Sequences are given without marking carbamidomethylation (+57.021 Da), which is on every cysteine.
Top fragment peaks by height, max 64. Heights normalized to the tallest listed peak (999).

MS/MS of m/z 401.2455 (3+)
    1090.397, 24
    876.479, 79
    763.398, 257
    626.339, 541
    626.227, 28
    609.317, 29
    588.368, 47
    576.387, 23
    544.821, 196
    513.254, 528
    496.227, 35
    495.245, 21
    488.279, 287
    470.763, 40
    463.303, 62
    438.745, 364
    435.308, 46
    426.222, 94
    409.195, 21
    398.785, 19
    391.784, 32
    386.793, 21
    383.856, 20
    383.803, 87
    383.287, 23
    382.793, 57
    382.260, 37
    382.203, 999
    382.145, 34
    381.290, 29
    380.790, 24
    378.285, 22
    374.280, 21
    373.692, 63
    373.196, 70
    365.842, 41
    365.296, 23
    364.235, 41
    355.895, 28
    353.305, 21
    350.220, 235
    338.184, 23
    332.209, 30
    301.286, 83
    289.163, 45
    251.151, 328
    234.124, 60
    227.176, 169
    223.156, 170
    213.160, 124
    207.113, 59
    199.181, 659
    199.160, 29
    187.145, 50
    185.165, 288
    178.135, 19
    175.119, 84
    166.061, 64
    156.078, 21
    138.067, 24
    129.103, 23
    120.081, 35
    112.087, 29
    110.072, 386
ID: LLVLHLSHNR (0.99)
Mods: none | Formula: C54H92N18O13 | Theoretical neutral mass: 1200.7091 Da | Matched intensity: 84% | From protein: Prolargin (PRELP, P51888) | Residues: 293-302
Fragment assignments: [(110.07, "H immonium"), (112.09, "R-NH3 immonium"), (175.12, "y1"), (185.17, "LV-CO internal"), (199.18, "a2"), (213.16, "LV internal"), (223.16, "LH-CO internal"), (227.18, "b2"), (251.15, "LH internal"), (289.16, "y2"), (338.18, "HLS internal"), (350.22, "VLH internal"), (364.24, "LHL internal"), (373.20, "y6-H2O++"), (373.69, "y6-NH3++"), (382.20, "y6++"), (409.20, "y3-NH3"), (426.22, "y3"), (438.75, "y7++"), (463.30, "LVLH internal"), (488.28, "y8++"), (495.25, "y4-H2O"), (496.23, "y4-NH3"), (513.25, "y4"), (544.82, "y9++"), (576.39, "b5"), (609.32, "y5-NH3"), (626.34, "y5"), (763.40, "y6"), (876.48, "y7")]

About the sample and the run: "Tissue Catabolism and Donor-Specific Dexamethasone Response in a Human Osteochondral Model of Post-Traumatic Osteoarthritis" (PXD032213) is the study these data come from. Source organism: Homo sapiens. Experimental condition: material: articular cartilage; clinical group: normal (Collins grade 0-1); treatment: no treatment; time: 21 days culture; medium: low-glucose phenol red-free DMEM. Digestion was done with trypsin. The instrument was Q Exactive HF-X, and the fragmentation method was HCD.